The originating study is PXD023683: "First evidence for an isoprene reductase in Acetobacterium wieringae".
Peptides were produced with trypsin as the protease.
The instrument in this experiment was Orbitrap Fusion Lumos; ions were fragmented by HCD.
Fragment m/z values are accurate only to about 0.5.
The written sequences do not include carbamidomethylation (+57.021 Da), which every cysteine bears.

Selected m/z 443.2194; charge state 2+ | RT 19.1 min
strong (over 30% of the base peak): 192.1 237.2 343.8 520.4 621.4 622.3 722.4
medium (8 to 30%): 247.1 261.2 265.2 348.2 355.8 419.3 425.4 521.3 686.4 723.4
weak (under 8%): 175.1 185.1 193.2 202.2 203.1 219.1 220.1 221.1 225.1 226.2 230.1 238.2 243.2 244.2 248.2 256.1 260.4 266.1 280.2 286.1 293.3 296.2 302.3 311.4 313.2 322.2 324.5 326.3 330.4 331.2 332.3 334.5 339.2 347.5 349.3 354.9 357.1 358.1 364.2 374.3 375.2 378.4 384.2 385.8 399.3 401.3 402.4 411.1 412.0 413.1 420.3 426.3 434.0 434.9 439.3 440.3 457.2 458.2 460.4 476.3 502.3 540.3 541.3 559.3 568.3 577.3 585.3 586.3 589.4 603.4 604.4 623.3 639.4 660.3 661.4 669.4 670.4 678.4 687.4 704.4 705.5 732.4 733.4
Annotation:
  237.2 a2
  247.1 b2-H2O
  261.2 y2
  265.2 b2
  348.2 y3 or b3-H2O
  419.3 y4
  420.3 y4 13C
  502.3 y5-H2O
  520.4 y5
  521.3 y5 13C
  621.4 y6
  622.3 y6 13C
  704.4 y7-H2O
  705.5 y7-H2O 13C
  722.4 y7
  723.4 y7 13C
Peptide: YTTTASNK - 99%
Calculated monoisotopic mass: 884.4240 Da | Precursor mass error: +0.3 ppm | Bond coverage: 5 of 7 | Precursor neutral mass: 884.424 Da